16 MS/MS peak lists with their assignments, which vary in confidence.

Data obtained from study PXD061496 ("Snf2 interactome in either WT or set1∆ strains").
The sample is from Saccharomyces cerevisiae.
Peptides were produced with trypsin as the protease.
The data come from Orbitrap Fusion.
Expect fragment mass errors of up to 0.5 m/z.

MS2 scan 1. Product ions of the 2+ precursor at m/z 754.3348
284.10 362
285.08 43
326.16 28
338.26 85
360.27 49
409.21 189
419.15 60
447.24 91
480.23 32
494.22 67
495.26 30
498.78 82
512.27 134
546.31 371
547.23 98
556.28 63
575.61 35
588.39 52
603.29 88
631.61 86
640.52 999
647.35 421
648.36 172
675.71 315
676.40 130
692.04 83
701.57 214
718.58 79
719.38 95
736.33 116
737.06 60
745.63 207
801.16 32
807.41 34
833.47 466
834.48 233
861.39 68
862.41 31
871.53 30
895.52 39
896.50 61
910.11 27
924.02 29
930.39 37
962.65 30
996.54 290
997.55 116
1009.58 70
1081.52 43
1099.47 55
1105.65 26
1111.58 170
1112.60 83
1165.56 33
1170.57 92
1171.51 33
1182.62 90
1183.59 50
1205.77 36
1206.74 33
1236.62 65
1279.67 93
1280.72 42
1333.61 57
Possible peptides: {"[Formyl]-EAPADYWTHAYR": "85%"}
PTMs: formylation on the N-terminus; Theoretical neutral mass: 1506.6528 Da; Source protein: Transcription regulatory protein SNF6 (SNF6, P18888); Position in protein: 223-234; Measured neutral mass: 1506.655 Da; Residues whose order the peaks leave open: none
Assignments:
ion	m/z
b3	326.16
y2	338.26
y3	409.21
b5-H2O	494.22
y7++	498.78
b5	512.27
y4	546.31
y4 M+1	547.23
y8++	556.28
y10-H2O++	631.61
y10++	640.52
y5	647.35
y5 M+1	648.36
y11++	675.71
p-H2O++	745.63
y6	833.47
y6 M+1	834.48
b7	861.39
b7 M+1	862.41
y7	996.54
y7 M+1	997.55
b9-H2O	1081.52
b9	1099.47
y8	1111.58
y8 M+1	1112.60
y9-NH3	1165.56
b10	1170.57
b10 M+1	1171.51
y9	1182.62
y9 M+1	1183.59
y10	1279.67
y10 M+1	1280.72
b11	1333.61

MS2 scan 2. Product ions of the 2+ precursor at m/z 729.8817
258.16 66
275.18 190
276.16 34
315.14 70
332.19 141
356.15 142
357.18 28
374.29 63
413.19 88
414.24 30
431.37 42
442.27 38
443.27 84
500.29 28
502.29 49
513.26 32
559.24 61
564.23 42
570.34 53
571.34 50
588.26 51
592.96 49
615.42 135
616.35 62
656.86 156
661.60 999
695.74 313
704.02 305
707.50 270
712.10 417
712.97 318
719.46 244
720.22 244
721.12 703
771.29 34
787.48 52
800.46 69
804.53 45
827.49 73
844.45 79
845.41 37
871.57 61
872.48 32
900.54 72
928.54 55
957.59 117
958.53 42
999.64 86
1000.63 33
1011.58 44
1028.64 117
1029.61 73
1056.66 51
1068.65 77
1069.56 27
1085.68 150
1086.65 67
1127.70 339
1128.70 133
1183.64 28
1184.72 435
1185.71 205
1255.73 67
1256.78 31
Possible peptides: no confident match
Measured neutral mass: 1457.749 Da

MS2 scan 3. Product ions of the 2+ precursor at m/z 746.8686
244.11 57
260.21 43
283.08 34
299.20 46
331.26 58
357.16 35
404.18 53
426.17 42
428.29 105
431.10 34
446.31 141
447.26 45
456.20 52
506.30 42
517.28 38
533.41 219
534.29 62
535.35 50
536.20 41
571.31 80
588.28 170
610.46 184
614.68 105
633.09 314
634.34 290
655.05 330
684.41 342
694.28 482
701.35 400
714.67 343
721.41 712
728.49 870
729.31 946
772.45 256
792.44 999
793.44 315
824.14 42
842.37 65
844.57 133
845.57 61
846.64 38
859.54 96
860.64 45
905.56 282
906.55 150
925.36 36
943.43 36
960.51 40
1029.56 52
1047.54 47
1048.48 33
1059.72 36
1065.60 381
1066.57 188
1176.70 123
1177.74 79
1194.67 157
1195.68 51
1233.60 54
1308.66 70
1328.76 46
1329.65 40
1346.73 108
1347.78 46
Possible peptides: {"ALNEC[Carbamidomethyl]IASTSN[Deamidated]ALK": "98%"}
PTMs: carbamidomethylation on C5 and deamidation on N11; Theoretical neutral mass: 1491.7239 Da; Source protein: Transcription regulatory protein SNF12 (SNF12, P53628); Position in protein: 514-527; Measured neutral mass: 1491.723 Da; Residues whose order the peaks leave open: A1-L2
Assignments:
ion	m/z
y2	260.21
b3	299.20
y3	331.26
b4	428.29
y4	446.31
y4 M+1	447.26
y5	533.41
y5 M+1	534.29
b5-NH3	571.31
b5	588.28
y12++	655.05
b6-NH3	684.41
b6	701.35
y7	721.41
b7	772.45
y8	792.44
y8 M+1	793.44
b8-NH3	842.37
b8	859.54
b8 M+1	860.64
y9	905.56
y9 M+1	906.55
b9-NH3	943.43
b9	960.51
b10-H2O	1029.56
y10	1065.60
y10 M+1	1066.57
y11-H2O	1176.70
y11-H2O M+1	1177.74
y11	1194.67
y11 M+1	1195.68
b12	1233.60
y12	1308.66
b13-H2O	1328.76
b13	1346.73
b13 M+1	1347.78

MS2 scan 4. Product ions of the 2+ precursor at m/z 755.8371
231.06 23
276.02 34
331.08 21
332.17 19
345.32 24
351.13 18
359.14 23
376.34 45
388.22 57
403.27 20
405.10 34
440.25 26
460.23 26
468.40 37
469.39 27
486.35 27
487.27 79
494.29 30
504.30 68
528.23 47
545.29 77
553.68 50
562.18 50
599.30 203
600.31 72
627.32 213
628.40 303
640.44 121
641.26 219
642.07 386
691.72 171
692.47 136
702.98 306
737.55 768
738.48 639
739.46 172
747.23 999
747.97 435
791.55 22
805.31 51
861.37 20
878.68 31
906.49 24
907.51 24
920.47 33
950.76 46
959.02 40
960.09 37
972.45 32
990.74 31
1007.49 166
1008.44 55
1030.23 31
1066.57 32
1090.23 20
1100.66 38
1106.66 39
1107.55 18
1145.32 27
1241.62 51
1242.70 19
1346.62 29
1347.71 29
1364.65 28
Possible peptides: {"QFEVSDD[Carbamidomethyl]EKNDK": "55%", "QFEVSD[Carbamidomethyl]DEKNDK": "5%", "QFEVSDDEK[Carbamidomethyl]NDK": "5%"}
The doubt is over which residue is modified.
Measured neutral mass: 1509.660 Da
Assignments (best match):
ion	m/z
y3-NH3	359.14
y3	376.34
b3-NH3	388.22
b3	405.10
y11++	691.72
p-H2O++	747.23
b7-NH3	861.37
y7	920.47
y8 or b8	1007.49
y9	1106.66
b11-H2O	1346.62

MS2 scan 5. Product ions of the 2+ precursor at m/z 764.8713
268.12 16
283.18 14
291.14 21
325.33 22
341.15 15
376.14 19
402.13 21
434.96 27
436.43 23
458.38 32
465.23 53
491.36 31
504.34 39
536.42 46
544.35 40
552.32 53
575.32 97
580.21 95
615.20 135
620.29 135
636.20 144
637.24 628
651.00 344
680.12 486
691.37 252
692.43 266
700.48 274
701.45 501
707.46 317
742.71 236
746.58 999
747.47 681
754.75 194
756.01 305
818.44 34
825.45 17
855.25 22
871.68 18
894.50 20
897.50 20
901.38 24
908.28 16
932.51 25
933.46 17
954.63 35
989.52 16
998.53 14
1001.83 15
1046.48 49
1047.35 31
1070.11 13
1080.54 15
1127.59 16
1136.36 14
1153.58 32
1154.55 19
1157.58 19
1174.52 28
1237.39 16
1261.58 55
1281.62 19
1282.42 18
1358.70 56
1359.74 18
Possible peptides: {"[Carbamidomethyl]-LPSQNNNEAQQTK": "85%"}
PTMs: carbamidomethylation on the N-terminus; Theoretical neutral mass: 1527.7277 Da; Source protein: Small ribosomal subunit protein uS9m (MRPS9, P38120); Position in protein: 68-80; Measured neutral mass: 1527.728 Da; Residues whose order the peaks leave open: N7-E8, T12-K13
Assignments:
ion	m/z
b4-H2O	465.23
y4	504.34
y5	575.32
b5-NH3	580.21
y12++	680.12
p-H2O++	756.01
y7	818.44
y8	932.51
y8 M+1	933.46
b8	954.63
y9	1046.48
y9 M+1	1047.35
b10	1153.58
b10 M+1	1154.55
y10	1174.52
y11	1261.58
b11	1281.62
b11 M+1	1282.42
y12	1358.70
y12 M+1	1359.74

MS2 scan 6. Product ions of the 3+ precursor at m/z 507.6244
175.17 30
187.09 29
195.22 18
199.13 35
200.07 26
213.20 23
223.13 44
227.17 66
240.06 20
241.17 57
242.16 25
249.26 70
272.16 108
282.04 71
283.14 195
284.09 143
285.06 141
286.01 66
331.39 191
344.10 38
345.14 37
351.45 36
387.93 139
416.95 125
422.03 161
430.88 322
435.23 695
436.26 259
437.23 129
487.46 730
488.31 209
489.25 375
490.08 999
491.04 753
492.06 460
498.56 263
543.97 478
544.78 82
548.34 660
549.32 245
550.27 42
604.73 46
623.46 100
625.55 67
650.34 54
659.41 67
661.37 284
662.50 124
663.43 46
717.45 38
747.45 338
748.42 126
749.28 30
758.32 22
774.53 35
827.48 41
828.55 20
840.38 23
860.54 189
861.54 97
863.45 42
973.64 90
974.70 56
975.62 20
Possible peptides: {"FRQDSILIIYPR": "99%"}
PTMs: none; Theoretical neutral mass: 1519.8511 Da; Source protein: Actin-like protein ARP9 (ARP9, Q05123); Position in protein: 4-15; Measured neutral mass: 1519.851 Da; Peptide ends: one end was not made by the enzyme; Residues whose order the peaks leave open: F1-I6
Assignments:
ion	m/z
y1	175.17
y2	272.16
y5++	331.39
y6++	387.93
b7++	430.88
y3	435.23
y3 M+1	436.26
b8++	487.46
b9++	543.97
y4	548.34
y4 M+1	549.32
b10++	625.55
y5	661.37
y5 M+1	662.50
b6	747.45
b6 M+1	748.42
y6	774.53
b7	860.54
b7 M+1	861.54
b8	973.64

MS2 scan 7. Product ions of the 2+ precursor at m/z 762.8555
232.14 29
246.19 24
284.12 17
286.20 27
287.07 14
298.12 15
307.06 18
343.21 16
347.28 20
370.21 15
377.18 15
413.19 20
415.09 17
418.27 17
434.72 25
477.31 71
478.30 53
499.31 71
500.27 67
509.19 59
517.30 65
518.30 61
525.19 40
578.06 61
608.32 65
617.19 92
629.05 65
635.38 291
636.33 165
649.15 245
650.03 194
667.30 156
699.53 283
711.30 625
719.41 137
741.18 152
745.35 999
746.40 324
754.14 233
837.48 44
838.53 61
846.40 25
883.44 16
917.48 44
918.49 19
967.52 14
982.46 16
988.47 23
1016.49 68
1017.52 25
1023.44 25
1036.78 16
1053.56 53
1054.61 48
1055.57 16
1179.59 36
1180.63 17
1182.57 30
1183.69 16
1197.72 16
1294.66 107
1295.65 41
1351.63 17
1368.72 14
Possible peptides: {"RE[Carbamidomethyl]ESESAAVYNGR": "45%", "REESE[Carbamidomethyl]SAAVYNGR": "15%", "REE[Carbamidomethyl]SESAAVYNGR": "5%"}
The doubt is over which residue is modified.
Measured neutral mass: 1523.696 Da
Assignments (best match):
ion	m/z
y2	232.14
y4	509.19
y5	608.32
p-H2O++	754.14
y8	837.48
b7	846.40
b8	917.48
b8 M+1	918.49
a9	988.47
b9	1016.49
b9 M+1	1017.52
y10	1053.56
b10	1179.59
b10 M+1	1180.63
y11	1182.57
y11 M+1	1183.69

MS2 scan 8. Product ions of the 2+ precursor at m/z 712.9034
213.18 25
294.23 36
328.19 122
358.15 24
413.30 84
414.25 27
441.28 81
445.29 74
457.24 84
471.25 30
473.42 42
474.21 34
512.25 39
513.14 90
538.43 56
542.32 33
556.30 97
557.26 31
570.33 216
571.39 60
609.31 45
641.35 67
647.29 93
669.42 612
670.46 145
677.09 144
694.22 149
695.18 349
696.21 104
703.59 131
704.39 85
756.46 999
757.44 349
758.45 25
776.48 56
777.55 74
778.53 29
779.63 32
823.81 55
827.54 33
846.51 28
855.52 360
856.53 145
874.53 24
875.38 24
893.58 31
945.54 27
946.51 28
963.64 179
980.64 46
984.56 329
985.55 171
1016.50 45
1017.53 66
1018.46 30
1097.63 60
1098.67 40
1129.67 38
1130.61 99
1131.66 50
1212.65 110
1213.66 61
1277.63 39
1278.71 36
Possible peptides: {"VLDIEVPDVNALK": "99%"}
PTMs: none; Theoretical neutral mass: 1423.7922 Da; Source protein: Transcription regulatory protein SNF12 (SNF12, P53628); Position in protein: 439-451; Measured neutral mass: 1423.792 Da; Peptide ends: one end was not made by the enzyme; Residues whose order the peaks leave open: V1-L2, P7-V9, N10-L12
Assignments:
ion	m/z
b2	213.18
b3	328.19
a4	413.30
b4	441.28
y4	445.29
a5	542.32
b5	570.33
b5 M+1	571.39
y6-H2O	641.35
b6	669.42
b6 M+1	670.46
y7	756.46
y7 M+1	757.44
y8	855.52
y8 M+1	856.53
b9	980.64
y9	984.56
y9 M+1	985.55
y10	1097.63
y10 M+1	1098.67
y11	1212.65
y11 M+1	1213.66
b12	1278.71

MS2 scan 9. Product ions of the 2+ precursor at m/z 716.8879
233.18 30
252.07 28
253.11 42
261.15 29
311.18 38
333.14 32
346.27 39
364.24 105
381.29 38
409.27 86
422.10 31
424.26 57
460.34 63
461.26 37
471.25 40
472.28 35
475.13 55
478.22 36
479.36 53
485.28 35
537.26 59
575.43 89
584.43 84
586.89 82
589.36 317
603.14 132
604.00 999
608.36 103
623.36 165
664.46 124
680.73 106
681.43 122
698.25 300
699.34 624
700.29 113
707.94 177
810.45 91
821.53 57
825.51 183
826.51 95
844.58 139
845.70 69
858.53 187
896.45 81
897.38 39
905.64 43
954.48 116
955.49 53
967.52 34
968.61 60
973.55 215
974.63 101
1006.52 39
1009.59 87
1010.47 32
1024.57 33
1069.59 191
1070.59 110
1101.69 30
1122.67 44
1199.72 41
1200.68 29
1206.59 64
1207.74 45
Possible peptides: {"FLAKN[Deamidated]GVIPEESK": "99%"}
PTMs: deamidation on N5; Theoretical neutral mass: 1431.7609 Da; Source protein: SWI/SNF global transcription activator complex subunit SWP82 (SWP82, P43554); Position in protein: 168-180; Measured neutral mass: 1431.761 Da; Residues whose order the peaks leave open: F1-L2, G6-I8, P9-E11, S12-K13
Assignments:
ion	m/z
a2	233.18
b2	261.15
y3-NH3	346.27
b4	460.34
b5	575.43
y11++	586.89
y5	589.36
p-H2O++	707.94
b8	844.58
b8 M+1	845.70
y8	858.53
y9	973.55
y9 M+1	974.63
y10	1101.69
b11	1199.72
b11 M+1	1200.68

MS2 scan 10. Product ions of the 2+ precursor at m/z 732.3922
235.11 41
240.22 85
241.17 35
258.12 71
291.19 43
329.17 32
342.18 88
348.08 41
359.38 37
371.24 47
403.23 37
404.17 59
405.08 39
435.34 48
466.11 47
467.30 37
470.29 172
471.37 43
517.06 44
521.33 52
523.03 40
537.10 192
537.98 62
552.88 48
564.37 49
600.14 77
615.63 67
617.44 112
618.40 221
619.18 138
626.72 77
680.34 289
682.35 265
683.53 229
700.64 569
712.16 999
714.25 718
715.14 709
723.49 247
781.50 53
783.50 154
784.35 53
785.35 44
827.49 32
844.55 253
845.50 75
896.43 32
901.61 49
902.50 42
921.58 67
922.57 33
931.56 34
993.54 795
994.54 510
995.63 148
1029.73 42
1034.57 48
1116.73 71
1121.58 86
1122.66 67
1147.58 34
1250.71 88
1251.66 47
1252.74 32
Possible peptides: {"SM[Oxidation]LSK[Carbamidomethyl]PETLSIGK": "65%", "SM[Oxidation]LSKPE[Carbamidomethyl]TLSIGK": "10%"}
The doubt is over which residue is modified.
Measured neutral mass: 1462.770 Da
Assignments (best match):
ion	m/z
b2	235.11
b3	348.08
y4	404.17
b4	435.34
y6	618.40
p-H2O++	723.49
y8-NH3	827.49
y8	844.55
y8 M+1	845.50
y9	1029.73
y10	1116.73
b10	1147.58

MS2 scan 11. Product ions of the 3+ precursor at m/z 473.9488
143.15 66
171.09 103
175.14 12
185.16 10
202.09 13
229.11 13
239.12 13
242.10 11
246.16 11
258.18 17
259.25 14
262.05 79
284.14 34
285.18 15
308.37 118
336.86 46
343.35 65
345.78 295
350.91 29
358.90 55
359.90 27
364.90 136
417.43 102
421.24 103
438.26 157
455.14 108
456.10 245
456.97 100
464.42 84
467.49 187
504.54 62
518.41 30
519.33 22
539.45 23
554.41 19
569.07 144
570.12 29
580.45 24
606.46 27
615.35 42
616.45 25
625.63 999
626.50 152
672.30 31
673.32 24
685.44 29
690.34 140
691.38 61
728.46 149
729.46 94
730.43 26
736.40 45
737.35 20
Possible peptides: {"[Formyl]-EKAVLNNHILIK": "35%"}
Measured neutral mass: 1418.825 Da
Assignments:
ion	m/z
b4-H2O	438.26
b4	456.10
b4 M+1	456.97
y5-NH3	606.46

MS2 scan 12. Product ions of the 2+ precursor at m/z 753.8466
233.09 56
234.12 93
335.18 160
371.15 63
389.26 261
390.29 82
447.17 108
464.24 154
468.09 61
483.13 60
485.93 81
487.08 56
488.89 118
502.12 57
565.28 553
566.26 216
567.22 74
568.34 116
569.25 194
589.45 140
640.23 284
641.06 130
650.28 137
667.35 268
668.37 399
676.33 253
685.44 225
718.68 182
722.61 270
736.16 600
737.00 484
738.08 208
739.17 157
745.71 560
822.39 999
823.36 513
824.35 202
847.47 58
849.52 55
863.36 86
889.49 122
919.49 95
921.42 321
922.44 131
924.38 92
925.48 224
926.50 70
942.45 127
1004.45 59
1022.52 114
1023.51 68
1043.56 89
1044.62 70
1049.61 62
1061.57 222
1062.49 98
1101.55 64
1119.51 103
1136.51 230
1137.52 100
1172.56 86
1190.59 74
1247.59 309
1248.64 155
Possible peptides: {"AGLENTVAE[Carbamidomethyl]TEC[Carbamidomethyl]R": "75%"}
Measured neutral mass: 1505.679 Da
Assignments:
ion	m/z
y2	335.18
b4	371.15
y3-NH3	447.17
y3	464.24
b5-NH3	468.09
y4	565.28
y4 M+1	566.26
b6-H2O	568.34
b6-NH3	569.25
b7-H2O	667.35
b7-NH3	668.37
b7	685.44
p-NH3++	745.71
y6	822.39
y6 M+1	823.36
y7	921.42
y7 M+1	922.44
b9-H2O	924.38
b9-NH3	925.48
b9-NH3 M+1	926.50
b9	942.45
y8-H2O	1004.45
y8	1022.52
y8 M+1	1023.51
b10	1043.56
b10 M+1	1044.62
y9-NH3	1119.51
y9	1136.51
y9 M+1	1137.52
b11	1172.56

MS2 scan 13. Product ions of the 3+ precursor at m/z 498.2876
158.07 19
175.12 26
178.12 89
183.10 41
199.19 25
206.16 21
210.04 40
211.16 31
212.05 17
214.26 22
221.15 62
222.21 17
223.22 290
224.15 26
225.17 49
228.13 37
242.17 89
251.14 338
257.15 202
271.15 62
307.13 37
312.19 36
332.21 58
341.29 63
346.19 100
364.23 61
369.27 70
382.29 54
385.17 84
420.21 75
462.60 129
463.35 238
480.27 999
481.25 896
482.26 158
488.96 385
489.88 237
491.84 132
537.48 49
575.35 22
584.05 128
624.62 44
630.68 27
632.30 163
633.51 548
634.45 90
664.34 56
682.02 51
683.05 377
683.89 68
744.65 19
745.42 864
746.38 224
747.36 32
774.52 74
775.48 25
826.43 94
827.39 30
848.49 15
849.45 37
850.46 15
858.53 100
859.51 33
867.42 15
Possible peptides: {"KVVIVKPHD[Carbamidomethyl]EGSK": "45%", "KVVIVKPH[Carbamidomethyl]DEGSK": "25%"}
The doubt is over which residue is modified.
Measured neutral mass: 1491.841 Da
Assignments (best match):
ion	m/z
b6+++	223.22
b2	228.13
y4	420.21
b9++	537.48
y10++	584.05
y11++	633.51
y12++	683.05
y7	826.43
y7 M+1	827.39

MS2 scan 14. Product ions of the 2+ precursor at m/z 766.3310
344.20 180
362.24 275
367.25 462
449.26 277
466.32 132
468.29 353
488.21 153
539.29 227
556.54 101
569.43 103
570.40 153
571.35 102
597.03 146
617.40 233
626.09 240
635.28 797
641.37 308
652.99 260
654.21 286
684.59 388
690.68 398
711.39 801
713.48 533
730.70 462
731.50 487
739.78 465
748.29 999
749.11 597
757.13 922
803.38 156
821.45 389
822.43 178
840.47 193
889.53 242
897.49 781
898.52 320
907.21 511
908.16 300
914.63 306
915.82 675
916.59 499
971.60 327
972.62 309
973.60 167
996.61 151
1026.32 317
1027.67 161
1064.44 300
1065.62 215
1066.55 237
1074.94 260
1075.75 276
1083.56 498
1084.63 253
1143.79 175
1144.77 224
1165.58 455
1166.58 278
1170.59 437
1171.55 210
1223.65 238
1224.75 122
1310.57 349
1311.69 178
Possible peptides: {"[Formyl]-FSVSGEGEGDATYGK": "55%", "FS[Formyl]VSGEGEGDATYGK": "35%"}
The doubt is over which residue is modified.
Source protein: Green fluorescent protein (GFP, P42212); Position in protein: 27-41; Measured neutral mass: 1530.647 Da
Assignments (best match):
ion	m/z
b3-H2O	344.20
b3	362.24
y3	367.25
b4	449.26
y4	468.29
b5-H2O	488.21
y5	539.29
b6-H2O	617.40
b6	635.28
y7	711.39
p-H2O++	757.13
b8-H2O	803.38
b8	821.45
y8	840.47
y9	897.49
y9 M+1	898.52
y10	1026.32
b11	1064.44
b11 M+1	1065.62
y11-NH3	1066.55
y11	1083.56
y11 M+1	1084.63
b12	1165.58
b12 M+1	1166.58
y12	1170.59
y12 M+1	1171.55
b13-H2O	1310.57
b13-H2O M+1	1311.69

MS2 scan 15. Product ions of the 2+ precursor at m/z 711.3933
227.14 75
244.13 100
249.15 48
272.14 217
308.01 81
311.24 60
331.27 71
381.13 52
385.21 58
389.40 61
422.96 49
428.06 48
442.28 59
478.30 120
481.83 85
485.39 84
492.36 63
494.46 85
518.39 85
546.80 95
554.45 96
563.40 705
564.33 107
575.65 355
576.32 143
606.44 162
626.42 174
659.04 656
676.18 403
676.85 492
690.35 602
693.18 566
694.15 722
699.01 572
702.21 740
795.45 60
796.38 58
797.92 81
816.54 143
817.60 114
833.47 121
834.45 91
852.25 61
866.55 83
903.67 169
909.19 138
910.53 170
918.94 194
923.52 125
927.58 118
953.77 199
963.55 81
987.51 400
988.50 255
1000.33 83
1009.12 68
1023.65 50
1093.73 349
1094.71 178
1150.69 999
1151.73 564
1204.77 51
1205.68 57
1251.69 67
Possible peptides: {"[Carbamidomethyl]-ITGPYNIQFIAK": "75%"}
Measured neutral mass: 1420.772 Da
Assignments:
ion	m/z
a2	244.13
b2	272.14
b3-H2O	311.24
y3	331.27
y4	478.30
y5	606.44
y11++	626.42
p-H2O++	702.21
b7	816.54
y7	833.47
b8-NH3	927.58
y9	1093.73
y9 M+1	1094.71
y10	1150.69
y10 M+1	1151.73
b10	1204.77
y11	1251.69

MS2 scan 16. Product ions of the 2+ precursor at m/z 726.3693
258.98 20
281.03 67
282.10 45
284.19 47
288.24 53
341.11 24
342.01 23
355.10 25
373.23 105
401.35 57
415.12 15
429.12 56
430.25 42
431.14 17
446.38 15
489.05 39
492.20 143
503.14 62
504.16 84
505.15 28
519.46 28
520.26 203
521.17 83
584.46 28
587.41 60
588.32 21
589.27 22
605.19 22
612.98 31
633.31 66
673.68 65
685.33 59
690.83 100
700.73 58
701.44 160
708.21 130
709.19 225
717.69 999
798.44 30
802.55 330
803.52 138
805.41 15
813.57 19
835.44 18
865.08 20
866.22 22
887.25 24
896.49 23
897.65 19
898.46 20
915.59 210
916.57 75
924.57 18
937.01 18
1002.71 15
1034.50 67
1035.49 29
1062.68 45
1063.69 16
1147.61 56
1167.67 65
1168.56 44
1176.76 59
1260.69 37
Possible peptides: {"QM[Oxidation]NFLTNE[Carbamidomethyl]LIR": "75%"}
Measured neutral mass: 1450.724 Da
Assignments:
ion	m/z
y2	288.24
b3-NH3	373.23
y3	401.35
b4-NH3	520.26
b4-NH3 M+1	521.17
y4	587.41
y4 M+1	588.32
b5-NH3	633.31
y5	701.44
p-H2O++	717.69
y6	802.55
y6 M+1	803.52
y7-NH3	898.46
y7	915.59
y7 M+1	916.57
b8-NH3	1034.50
b8-NH3 M+1	1035.49
y8	1062.68
y8 M+1	1063.69
b9-NH3	1147.61
y9	1176.76
b10-NH3	1260.69